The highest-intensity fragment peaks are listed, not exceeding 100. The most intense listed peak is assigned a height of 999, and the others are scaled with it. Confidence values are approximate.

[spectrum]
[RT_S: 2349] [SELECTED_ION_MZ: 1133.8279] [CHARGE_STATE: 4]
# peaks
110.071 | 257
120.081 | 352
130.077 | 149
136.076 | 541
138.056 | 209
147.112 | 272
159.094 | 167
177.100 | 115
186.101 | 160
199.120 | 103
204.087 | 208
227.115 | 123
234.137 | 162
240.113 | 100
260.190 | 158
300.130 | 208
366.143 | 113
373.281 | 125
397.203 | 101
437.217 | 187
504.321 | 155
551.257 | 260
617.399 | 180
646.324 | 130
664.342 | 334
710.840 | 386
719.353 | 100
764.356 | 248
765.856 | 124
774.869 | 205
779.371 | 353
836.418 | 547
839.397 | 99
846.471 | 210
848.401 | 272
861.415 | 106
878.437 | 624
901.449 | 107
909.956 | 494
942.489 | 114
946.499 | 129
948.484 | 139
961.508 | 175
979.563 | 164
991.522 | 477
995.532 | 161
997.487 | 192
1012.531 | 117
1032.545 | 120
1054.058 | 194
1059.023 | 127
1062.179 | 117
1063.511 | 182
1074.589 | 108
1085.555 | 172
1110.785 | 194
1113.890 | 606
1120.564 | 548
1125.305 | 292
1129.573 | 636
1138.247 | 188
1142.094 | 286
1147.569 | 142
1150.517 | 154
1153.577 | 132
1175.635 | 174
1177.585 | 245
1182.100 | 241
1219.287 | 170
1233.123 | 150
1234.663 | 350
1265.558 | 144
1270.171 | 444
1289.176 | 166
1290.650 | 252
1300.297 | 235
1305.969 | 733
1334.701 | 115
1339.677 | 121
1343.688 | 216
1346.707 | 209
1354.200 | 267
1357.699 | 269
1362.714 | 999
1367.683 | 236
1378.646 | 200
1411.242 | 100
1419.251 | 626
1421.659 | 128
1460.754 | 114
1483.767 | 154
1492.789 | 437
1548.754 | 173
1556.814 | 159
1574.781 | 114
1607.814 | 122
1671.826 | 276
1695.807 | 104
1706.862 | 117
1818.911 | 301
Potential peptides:
1. LGEHNIDVLEGNEQFINAAK[Carbamidomethyl]IITHPNFNGNTLDNDIMLIK [good, 90%]
Precursor mass error: +0.4 ppm
Intensity explained: 62%
Cleavages seen: 30 of 39
From protein: Trypsin (P00761)
Location: 58-97
Organism: Sus scrofa
Precursor neutral mass: 4531.282 Da
Fragment annotation:
m/z 110.071: imm(H)
m/z 120.081: imm(F)
m/z 147.112: y1
m/z 373.281: y3
m/z 437.217: b4
m/z 504.321: y4
m/z 551.257: b5
m/z 617.399: y5
m/z 646.324: b12^2
m/z 664.342: b6
m/z 710.840: b13^2
m/z 765.856: b14-H2O^2
m/z 774.869: b14^2
m/z 779.371: b7
m/z 839.397: b15-H2O^2
m/z 846.471: y7
m/z 848.401: b15^2
m/z 878.437: b8
m/z 901.449: y16-NH3^2
m/z 909.956: y16^2
m/z 946.499: y25^3
m/z 961.508: y8
m/z 991.522: b9
m/z 995.532: y26^3
m/z 997.487: b18^2
m/z 1074.589: y9
m/z 1085.555: y19^2
m/z 1120.564: b10
m/z 1129.573: precursor-NH3^4
m/z 1138.247: y30^3
m/z 1142.094: y20^2
m/z 1153.577: b31^3
m/z 1175.635: y10
m/z 1177.585: b11
m/z 1182.100: b21^2
m/z 1234.663: y21^2
m/z 1270.171: y22^2
m/z 1289.176: b23^2
m/z 1305.969: b35^3
m/z 1346.707: y12
m/z 1354.200: y24-NH3^2
m/z 1357.699: b24^2
m/z 1362.714: y24^2
m/z 1419.251: y25^2
m/z 1460.754: y13
m/z 1483.767: y26-H2O^2
m/z 1492.789: y26^2
m/z 1556.814: y27^2
m/z 1607.814: y14
m/z 1695.807: b15
m/z 1706.862: y30^2
m/z 1818.911: y16

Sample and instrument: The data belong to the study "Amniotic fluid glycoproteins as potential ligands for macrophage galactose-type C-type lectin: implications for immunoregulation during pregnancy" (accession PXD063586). This sample is of Homo sapiens origin. Lectin (MGL, WFL, VVL) pull-down from amniotic fluid; TCEP reduction, MMTS alkylation, trypsin digestion; Evosep One with PepSep C18 column (44 or 88 min gradient); Orbitrap Exploris 480, positive mode, DDA top 40, HCD. The sample: material: amniotic fluid. Peptides were generated by digestion with trypsin. MS used: Orbitrap Exploris 480.